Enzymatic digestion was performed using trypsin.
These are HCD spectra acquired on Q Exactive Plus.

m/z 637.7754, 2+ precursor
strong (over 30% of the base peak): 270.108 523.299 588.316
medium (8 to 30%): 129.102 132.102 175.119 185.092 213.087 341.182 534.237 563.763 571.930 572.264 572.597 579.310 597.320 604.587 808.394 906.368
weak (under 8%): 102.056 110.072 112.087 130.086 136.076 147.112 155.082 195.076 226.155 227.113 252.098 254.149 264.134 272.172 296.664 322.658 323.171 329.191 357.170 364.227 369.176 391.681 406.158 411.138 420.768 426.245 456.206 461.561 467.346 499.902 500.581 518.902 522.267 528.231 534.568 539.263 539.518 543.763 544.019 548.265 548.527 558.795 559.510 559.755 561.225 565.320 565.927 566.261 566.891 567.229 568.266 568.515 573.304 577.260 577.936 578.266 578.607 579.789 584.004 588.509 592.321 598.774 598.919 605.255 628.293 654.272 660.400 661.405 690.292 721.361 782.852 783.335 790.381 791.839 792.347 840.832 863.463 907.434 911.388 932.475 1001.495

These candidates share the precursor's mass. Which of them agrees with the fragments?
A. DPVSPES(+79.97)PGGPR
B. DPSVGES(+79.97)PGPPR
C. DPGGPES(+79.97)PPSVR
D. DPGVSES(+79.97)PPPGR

DPGVSES(+79.97)PPPGR, candidate D. Matched b and y ion counts: 4 for A, 7 for B, 3 for C and 10 for D.

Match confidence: almost certain, 99%
Assignments: E immonium 102.056 | R-NH3 immonium 112.087 | y1 175.119 | a2 185.092 | b2-H2O 195.076 | b2 213.087 | b3-H2O 252.098 | int. PGV 254.149 | b3 270.108 | y6-H3PO4++ 296.664 | y3 329.191 | a4 341.182 | b4 369.176 | y4 426.245 | b5 456.206 | y5 523.299 | y6-H3PO4 592.321 | b7-H3PO4 654.272 | y6 690.292 | y7-H3PO4 721.361 | y8-H3PO4 808.394 | y8 906.368